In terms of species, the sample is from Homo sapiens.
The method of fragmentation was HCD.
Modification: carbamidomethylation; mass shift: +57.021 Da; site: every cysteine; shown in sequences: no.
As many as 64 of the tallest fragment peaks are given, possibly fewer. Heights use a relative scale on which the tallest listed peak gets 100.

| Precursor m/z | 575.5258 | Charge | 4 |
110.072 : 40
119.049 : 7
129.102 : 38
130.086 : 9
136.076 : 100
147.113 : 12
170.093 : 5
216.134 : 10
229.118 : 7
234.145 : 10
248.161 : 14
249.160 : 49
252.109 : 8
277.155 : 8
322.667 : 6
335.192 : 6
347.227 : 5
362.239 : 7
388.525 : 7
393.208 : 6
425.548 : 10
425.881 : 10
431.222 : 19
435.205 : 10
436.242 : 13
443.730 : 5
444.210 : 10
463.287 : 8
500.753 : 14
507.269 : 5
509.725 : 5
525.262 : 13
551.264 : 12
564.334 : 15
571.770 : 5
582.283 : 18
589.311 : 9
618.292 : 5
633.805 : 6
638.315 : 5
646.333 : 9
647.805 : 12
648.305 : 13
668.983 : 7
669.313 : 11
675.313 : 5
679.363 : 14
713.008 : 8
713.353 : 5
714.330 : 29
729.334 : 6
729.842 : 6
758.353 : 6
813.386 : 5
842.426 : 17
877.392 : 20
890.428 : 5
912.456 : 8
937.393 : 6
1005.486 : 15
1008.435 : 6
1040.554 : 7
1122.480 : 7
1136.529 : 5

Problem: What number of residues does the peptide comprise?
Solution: 19 residues long.

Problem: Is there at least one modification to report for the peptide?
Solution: Yep: deamidation on N15.

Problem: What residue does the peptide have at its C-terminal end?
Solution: K, that is, lysine.

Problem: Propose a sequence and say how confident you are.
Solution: KYIENHGVVHNMYYN(deam)TTSK, probability 99%

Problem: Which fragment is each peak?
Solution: immonium Y at 136.08 | internal-YI-CO at 249.16 | immonium H at 110.07 | y1-H2O at 129.10 | y6 at 714.33 | y7 at 877.39 | b11^3 at 431.22 | b7 at 842.43 | y4 at 436.24 | y5 at 551.26 | y1 at 147.11 | y2-H2O at 216.13 | y2 at 234.15 | b10^2 at 589.31 | b11^2 at 646.33 | y1-NH3 at 130.09 | internal-YI at 277.16 | internal-NH at 252.11 | b9 at 1040.55 | y9 at 1122.48 | b6^2 at 393.21 | y8 at 1008.44 | y12^2 iso1 at 729.84 | y12^2 at 729.33 | y3 at 335.19

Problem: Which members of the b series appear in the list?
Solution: b6, b7, b9, b10 and b11.

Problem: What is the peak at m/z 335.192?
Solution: m/z 335.192 corresponds to y3, i.e. the last 3 residues (TSK), charge 1+.

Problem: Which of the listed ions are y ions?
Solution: y1, y2, y3, y4, y5, y6, y7, y8, y9 and y12.